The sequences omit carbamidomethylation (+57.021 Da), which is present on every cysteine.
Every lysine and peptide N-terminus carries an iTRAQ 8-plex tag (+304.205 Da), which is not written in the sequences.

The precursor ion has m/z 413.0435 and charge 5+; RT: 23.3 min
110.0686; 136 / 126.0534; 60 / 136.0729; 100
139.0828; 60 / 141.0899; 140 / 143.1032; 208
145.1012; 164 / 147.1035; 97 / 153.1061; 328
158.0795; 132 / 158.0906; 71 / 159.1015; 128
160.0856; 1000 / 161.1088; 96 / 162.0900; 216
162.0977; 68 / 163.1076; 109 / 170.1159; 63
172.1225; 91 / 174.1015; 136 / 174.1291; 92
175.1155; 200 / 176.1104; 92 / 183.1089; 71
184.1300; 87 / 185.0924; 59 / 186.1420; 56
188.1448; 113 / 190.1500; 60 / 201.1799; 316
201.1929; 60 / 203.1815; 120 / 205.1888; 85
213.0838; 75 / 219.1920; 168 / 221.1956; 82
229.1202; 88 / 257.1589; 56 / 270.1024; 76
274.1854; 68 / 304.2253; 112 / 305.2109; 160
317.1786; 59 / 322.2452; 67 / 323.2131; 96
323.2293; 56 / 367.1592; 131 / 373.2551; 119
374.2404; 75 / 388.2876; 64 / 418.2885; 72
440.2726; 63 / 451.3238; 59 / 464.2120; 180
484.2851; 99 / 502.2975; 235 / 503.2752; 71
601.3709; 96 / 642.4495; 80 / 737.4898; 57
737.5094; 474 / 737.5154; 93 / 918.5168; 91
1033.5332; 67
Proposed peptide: KPPPDGPYVEVVR (99%)
Elemental formula: C81[13C]14H153N23[15N]2O25
Share of listed intensity explained: 18%
Backbone bonds with an ion: 8 of 12
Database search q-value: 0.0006
Protein: Glutathione S-transferase A4 (Gsta4, P24472)
Protein positions: 205-217
Species: Mus musculus
Neutral mass: 2060.181 Da
Assigned peaks: {"imm(Y)": 136.0729, "y1-NH3": 158.0906, "y1": 175.1155, "y2-NH3": 257.1589, "y2": 274.1854, "cleaved tag": 305.2109, "y3": 373.2551, "y4-H2O": 484.2851, "y4": 502.2975, "y5": 601.3709, "b1": 737.5154, "y8": 918.5168, "y9": 1033.5332}

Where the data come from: The sample was sourced from Mus musculus. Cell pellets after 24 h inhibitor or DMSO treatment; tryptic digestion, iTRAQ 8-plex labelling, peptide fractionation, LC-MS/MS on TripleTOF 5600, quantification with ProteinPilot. The sample: material: cultured fibroblast cells; time: 24 h treatment; medium: DMEM with 10% fetal bovine serum; mixed in run: normal NIH-3T3 and Ras-transformed NIH-3T3 cells treated with vehicle (DMSO), geldanamycin, PU-H71 or pochoxime A. The proteins were cleaved with trypsin. Which instrument? TripleTOF 5600.